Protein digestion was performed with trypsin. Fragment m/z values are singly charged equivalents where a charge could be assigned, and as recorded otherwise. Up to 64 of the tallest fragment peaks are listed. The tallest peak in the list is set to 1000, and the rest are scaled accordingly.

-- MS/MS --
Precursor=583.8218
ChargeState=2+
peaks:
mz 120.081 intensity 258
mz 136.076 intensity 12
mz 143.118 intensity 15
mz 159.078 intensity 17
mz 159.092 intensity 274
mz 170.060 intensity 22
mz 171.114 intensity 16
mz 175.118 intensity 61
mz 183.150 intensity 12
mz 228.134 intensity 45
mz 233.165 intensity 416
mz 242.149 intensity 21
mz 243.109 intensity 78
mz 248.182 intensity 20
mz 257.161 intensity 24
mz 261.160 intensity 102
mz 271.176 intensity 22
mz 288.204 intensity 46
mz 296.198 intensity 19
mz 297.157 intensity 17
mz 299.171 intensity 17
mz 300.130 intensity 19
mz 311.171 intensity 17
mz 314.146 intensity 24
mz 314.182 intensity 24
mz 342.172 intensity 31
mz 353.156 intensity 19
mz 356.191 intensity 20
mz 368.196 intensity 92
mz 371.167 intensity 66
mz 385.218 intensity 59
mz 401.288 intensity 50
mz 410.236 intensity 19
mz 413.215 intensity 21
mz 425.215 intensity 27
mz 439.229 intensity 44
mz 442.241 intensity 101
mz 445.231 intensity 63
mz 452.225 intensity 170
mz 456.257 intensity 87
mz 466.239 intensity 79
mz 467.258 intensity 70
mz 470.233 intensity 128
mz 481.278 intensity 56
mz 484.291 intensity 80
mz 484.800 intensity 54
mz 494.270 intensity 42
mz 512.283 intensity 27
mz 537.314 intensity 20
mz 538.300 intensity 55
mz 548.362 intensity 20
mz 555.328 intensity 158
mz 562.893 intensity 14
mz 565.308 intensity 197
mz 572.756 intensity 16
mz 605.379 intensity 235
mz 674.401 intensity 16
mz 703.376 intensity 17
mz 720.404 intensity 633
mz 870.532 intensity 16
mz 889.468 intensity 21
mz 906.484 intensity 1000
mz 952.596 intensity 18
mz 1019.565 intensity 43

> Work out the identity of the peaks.
175.118 = y1, 288.204 = y2, 401.288 = y3, 605.379 = y5, 720.404 = y6, 906.484 = y7, 1019.565 = y8, 261.160 = b2, 271.176 = y2-NH3, 703.376 = y6-NH3, 445.231 = y7-NH3^2, 233.165 = a2, 120.081 = imm F, 159.092 = imm W

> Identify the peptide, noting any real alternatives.
* FLWN[+0.9840]GFLLR | 0.99